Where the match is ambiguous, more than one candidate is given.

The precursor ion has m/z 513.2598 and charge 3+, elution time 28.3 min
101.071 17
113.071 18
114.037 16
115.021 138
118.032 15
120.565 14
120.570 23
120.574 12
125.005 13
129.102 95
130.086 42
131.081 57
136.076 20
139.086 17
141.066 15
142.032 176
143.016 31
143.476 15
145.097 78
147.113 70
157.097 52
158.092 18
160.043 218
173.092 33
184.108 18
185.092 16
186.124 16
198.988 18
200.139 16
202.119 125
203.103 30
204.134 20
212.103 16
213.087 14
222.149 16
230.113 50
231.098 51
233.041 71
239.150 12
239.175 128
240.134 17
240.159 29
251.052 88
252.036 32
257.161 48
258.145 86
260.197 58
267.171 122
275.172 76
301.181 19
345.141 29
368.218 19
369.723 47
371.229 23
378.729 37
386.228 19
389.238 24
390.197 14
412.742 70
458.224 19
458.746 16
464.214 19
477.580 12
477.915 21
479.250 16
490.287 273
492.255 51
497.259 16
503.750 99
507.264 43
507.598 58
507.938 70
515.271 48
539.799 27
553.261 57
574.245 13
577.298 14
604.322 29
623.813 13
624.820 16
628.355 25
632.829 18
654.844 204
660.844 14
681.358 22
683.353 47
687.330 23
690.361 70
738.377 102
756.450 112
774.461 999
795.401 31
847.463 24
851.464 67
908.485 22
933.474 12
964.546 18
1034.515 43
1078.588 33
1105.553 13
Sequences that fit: no peptide assigned

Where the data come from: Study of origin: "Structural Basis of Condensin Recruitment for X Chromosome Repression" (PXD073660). The sample analysed here came from Caenorhabditis elegans. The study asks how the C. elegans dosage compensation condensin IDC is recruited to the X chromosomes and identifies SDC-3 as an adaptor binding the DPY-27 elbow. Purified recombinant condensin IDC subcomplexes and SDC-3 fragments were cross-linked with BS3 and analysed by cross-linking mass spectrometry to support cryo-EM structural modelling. Experimental condition: treatment: BS3 cross-linking; dose: 0.5 mM BS3; extract: in-gel trypsin digest of cross-linked bands. Proteins were digested with trypsin. For these measurements the instrument was Orbitrap Ascend.